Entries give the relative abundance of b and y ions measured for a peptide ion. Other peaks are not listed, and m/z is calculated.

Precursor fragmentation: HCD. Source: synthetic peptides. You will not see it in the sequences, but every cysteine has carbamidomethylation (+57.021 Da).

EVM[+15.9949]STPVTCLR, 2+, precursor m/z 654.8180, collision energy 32
- 175.119 (0.04) "y(1)"
- 229.118 (0.05) "b(2)"
- 288.203 (0.02) "y(2)"
- 373.205 (0.05) "y(6)++"
- 376.154 (0.05) "b(3)"
- 448.234 (0.04) "y(3)"
- 549.281 (0.11) "y(4)"
- 648.350 (0.04) "y(5)"
- 745.403 (1.00) "y(6)"
- 846.450 (0.09) "y(7)"
- 933.482 (0.20) "y(8)"
- 1080.518 (0.04) "y(9)"

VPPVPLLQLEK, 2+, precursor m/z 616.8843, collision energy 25
- 197.128 (0.26) "b(2)"
- 294.181 (0.04) "b(3)"
- 393.250 (0.07) "b(4)"
- 420.763 (0.02) "y(7)++"
- 518.824 (0.04) "y(9)++"
- 567.350 (1.00) "y(10)++"
- 840.519 (0.16) "y(7)"
- 939.587 (0.01) "y(8)"
- 1036.640 (0.44) "y(9)"

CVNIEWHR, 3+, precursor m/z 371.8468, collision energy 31
- 156.593 (0.07) "y(2)++"
- 175.119 (0.68) "y(1)"
- 249.632 (0.05) "y(3)++"
- 260.106 (0.23) "b(2)"
- 312.178 (0.57) "y(2)"
- 314.154 (0.04) "y(4)++"
- 370.696 (0.05) "y(5)++"
- 374.149 (0.44) "b(3)"
- 427.717 (0.04) "y(6)++"
- 470.211 (0.03) "b(7)++"
- 487.233 (0.05) "b(4)"
- 498.257 (1.00) "y(3)"
- 627.300 (0.92) "y(4)"
- 740.384 (0.16) "y(5)"
- 854.427 (0.11) "y(6)"

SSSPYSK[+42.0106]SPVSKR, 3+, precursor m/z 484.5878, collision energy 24
- 175.071 (0.12) "b(2)"
- 175.119 (0.01) "y(1)"
- 262.103 (0.02) "b(3)"
- 293.687 (0.03) "y(5)++"
- 337.203 (0.01) "y(6)++"
- 390.246 (0.02) "y(3)"
- 422.256 (0.01) "y(7)++"
- 465.772 (0.11) "y(8)++"
- 547.304 (0.17) "y(9)++"
- 586.367 (0.05) "y(5)"
- 595.830 (1.00) "y(10)++"
- 639.346 (0.64) "y(11)++"
- 673.399 (0.03) "y(6)"
- 682.862 (0.10) "y(12)++"
- 930.537 (0.02) "y(8)"

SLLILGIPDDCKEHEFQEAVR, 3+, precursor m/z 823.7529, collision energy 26
- 175.119 (0.03) "y(1)"
- 201.123 (0.17) "b(2)"
- 314.207 (0.43) "b(3)"
- 345.224 (0.01) "y(3)"
- 427.292 (0.25) "b(4)"
- 540.376 (0.06) "b(5)"
- 597.397 (0.07) "b(6)"
- 602.326 (0.01) "y(5)"
- 710.481 (0.03) "b(7)"
- 716.836 (0.06) "y(11)++"
- 749.394 (0.04) "y(6)"
- 774.349 (0.08) "y(12)++"
- 796.411 (0.03) "b(14)++"
- 878.437 (0.02) "y(7)"
- 880.389 (1.00) "y(14)++"
- 936.931 (0.13) "y(15)++"
- 965.442 (0.95) "y(16)++"
- 1015.496 (0.04) "y(8)"
- 1021.984 (0.65) "y(17)++"
- 1078.526 (0.21) "y(18)++"
- 1135.068 (0.05) "y(19)++"
- 1144.538 (0.03) "y(9)"

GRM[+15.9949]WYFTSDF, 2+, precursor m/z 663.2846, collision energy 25
- 166.086 (0.80) "y(1)"
- 214.130 (0.04) "b(2)"
- 281.113 (0.75) "y(2)"
- 355.658 (0.04) "b(5)++"
- 361.165 (0.06) "b(3)"
- 368.145 (0.27) "y(3)"
- 429.192 (0.07) "b(6)++"
- 469.193 (0.25) "y(4)"
- 479.716 (0.26) "b(7)++"
- 523.232 (0.05) "b(8)++"
- 547.245 (0.21) "b(4)"
- 580.745 (0.16) "b(9)++"
- 616.261 (0.19) "y(5)"
- 710.308 (0.81) "b(5)"
- 779.325 (0.04) "y(6)"
- 857.376 (1.00) "b(6)"
- 958.424 (0.69) "b(7)"
- 1045.456 (0.53) "b(8)"
- 1160.483 (0.52) "b(9)"